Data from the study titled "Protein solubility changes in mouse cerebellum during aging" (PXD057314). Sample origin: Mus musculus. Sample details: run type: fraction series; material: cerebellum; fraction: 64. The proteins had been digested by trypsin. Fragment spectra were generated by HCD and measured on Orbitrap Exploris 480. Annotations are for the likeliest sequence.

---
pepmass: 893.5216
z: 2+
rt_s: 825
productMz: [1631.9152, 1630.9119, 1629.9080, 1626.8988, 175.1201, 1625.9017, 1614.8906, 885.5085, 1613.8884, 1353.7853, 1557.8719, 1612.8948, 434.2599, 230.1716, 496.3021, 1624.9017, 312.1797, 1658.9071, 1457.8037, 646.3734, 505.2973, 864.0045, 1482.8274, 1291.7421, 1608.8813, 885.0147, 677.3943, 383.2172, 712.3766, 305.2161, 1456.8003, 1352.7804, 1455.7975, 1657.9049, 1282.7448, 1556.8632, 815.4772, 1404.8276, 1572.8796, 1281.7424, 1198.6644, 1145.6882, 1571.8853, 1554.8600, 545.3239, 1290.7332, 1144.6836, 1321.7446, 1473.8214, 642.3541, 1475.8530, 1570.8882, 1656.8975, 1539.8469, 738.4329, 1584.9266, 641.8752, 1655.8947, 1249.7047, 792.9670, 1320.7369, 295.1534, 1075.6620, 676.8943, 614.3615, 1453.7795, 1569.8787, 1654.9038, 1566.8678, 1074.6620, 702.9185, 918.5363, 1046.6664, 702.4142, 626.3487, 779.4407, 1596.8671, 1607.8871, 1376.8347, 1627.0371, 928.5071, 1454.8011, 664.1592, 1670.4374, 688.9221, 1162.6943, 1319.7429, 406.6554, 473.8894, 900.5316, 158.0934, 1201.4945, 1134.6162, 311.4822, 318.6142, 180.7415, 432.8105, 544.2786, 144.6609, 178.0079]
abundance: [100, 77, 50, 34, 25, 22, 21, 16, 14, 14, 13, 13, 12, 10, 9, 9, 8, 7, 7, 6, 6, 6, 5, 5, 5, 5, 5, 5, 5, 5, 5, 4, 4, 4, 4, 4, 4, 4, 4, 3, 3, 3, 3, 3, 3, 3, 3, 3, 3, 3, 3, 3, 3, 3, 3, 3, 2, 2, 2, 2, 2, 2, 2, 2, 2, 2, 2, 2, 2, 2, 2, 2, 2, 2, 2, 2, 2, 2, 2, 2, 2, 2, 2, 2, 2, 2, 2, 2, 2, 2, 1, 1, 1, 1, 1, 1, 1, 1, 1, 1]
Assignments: y1 (175.1201), y2 (312.1797), y3 (383.2172), y4 (496.3021), y6 (712.3766), y7 (1144.6836), y8 (1281.7424), y9 (1352.7804), y9 2+ (676.8943), b1 (434.2599), b2 (505.2973), b3 (642.3541), b4 (1074.6620), b6 (1290.7332), b7 2+ (702.4142), y1-NH3 (158.0934), y2-NH3 (295.1534), a3 (614.3615), a4 (1046.6664), parent-NH3 2+ (885.0147), tag ion (305.2161), b7 2+ isotope (702.9185), b4 isotope (1075.6620), y7 isotope (1145.6882), y8 isotope (1282.7448)
Peptide: [TMTpro]-EAHK[TMTpro]SEIAHR
Assignment confidence: 0.99
Mods: a TMTpro tag on the N-terminus and a TMTpro tag on K4; Elemental formula: C65[13C]14H130N20[15N]4O22; Monoisotopic mass: 1785.0143 Da; Explained intensity: 18%; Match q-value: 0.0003; Protein: Albumin (Alb, P07724); Residues: 25-34; Organism: Mus musculus; Observed mass: 1785.029 Da; Order not fixed by the main ion series: S5-E6